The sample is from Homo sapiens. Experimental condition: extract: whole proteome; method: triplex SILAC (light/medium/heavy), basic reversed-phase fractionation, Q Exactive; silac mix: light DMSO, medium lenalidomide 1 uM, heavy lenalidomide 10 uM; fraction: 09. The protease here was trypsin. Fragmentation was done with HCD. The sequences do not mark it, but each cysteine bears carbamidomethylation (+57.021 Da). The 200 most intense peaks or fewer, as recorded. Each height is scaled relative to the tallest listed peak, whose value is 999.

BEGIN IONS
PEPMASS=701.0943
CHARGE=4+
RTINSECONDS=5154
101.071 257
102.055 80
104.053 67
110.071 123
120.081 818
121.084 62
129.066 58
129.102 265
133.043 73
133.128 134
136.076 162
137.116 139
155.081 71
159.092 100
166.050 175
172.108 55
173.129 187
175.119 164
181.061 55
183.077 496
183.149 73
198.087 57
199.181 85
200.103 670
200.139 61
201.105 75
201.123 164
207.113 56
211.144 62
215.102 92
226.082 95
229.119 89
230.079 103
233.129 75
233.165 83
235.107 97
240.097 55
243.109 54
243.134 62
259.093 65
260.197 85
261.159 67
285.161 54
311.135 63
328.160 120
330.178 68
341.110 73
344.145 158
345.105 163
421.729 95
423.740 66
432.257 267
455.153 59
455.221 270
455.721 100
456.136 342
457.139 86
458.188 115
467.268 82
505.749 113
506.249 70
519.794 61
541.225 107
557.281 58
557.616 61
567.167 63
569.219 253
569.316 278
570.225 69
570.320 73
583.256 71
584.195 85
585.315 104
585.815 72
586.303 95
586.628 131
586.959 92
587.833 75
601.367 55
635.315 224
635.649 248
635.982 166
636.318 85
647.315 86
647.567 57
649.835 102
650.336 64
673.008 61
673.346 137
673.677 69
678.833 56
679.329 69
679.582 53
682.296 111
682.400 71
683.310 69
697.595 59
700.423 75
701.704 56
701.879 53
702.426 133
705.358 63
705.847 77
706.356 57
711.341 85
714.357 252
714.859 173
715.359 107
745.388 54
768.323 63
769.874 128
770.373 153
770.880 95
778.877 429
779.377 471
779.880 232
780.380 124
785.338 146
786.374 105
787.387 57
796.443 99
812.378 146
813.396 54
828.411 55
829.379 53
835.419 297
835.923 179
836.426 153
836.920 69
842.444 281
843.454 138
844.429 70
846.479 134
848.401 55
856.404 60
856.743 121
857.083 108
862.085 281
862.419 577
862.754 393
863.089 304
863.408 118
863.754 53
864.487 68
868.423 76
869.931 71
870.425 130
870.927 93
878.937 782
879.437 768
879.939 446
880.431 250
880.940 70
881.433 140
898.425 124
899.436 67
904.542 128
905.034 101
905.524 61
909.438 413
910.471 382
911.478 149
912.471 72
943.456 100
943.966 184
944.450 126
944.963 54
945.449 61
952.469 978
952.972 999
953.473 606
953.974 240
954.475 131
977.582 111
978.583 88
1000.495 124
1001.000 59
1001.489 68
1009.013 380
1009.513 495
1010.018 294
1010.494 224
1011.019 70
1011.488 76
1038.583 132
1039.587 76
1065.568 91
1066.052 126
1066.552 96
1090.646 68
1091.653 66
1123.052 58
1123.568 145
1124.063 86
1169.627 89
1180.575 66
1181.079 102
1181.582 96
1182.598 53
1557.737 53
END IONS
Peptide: AQQNDDLLFSIEEEMKNNLHSGIR
Conf.: 0.99
Other contenders: none close
Formula: C118H189N35O42S
Theoretical neutral mass: 2800.3450 Da
Error: +1.1 ppm
Explained intensity: 59%
Bonds covered: 17 of 23
Protein's organism: Homo sapiens
Peak annotations: 101.071 Imm-Q | 102.055 Imm-E | 104.053 Imm-M | 110.071 Imm-H | 120.081 Imm-F | 121.084 Imm-F isotope | 172.108 a2 | 173.129 internal SI-CO | 175.119 y1 | 183.077 b2-NH3 | 200.103 b2 | 201.105 b2 isotope | 201.123 internal SI | 207.113 internal FS-CO | 229.119 internal DL | 230.079 internal ND | 233.165 internal LF-CO | 235.107 internal FS | 243.109 internal QN | 243.134 internal IE | 259.093 internal EE | 261.159 internal LF | 285.161 y5^2 | 311.135 b3-NH3 | 328.160 b3 | 344.145 internal DDL | 345.105 internal NDD | 432.257 y4 | 458.188 internal NDDL | 519.794 y9^2 | 557.281 y14^3 | 557.616 y14^3 isotope | 569.316 y5 | 570.320 y5 isotope | 585.315 y10^2 | 585.815 y10^2 isotope | 635.315 y16^3 | 635.649 y16^3 isotope | 635.982 y16^3 2nd isotope | 636.318 y16^3 3rd isotope | 649.835 y11^2 | 650.336 y11^2 isotope | 673.008 y17^3 | 673.346 y17^3 isotope | 673.677 y17^3 2nd isotope | 682.400 y6 | 705.358 y12-H2O^2 | 705.847 y12-NH3^2 | 714.357 y12^2 | 714.859 y12^2 isotope | 715.359 y12^2 2nd isotope | 768.323 b7-NH3 | 769.874 y13-H2O^2 | 770.373 y13-NH3^2 | 770.880 y13-NH3^2 isotope | 778.877 y13^2 | 779.377 y13^2 isotope | 779.880 y13^2 2nd isotope | 780.380 y13^2 3rd isotope | 785.338 b7 | 787.387 y20^3 | 796.443 y7 | 835.419 y14^2 | 835.923 y14^2 isotope | 836.426 y14^2 2nd isotope | 836.920 y14^2 3rd isotope | 869.931 y15-H2O^2 | 870.425 y15-NH3^2 | 870.927 y15-NH3^2 isotope | 878.937 y15^2 | 879.437 y15^2 isotope | 879.939 y15^2 2nd isotope | 898.425 b8 | 899.436 b8 isotope | 943.456 y16-H2O^2 | 943.966 y16-NH3^2 | 952.469 y16^2 | 952.972 y16^2 isotope | 953.473 y16^2 2nd isotope | 953.974 y16^2 3rd isotope | 1000.495 y17-NH3^2 | 1001.000 y17-NH3^2 isotope | 1009.013 y17^2 | 1009.513 y17^2 isotope | 1010.018 y17^2 2nd isotope | 1038.583 y9 | 1039.587 y9 isotope | 1169.627 y10 | 1180.575 y20^2 | 1181.079 y20^2 isotope | 1181.582 y20^2 2nd isotope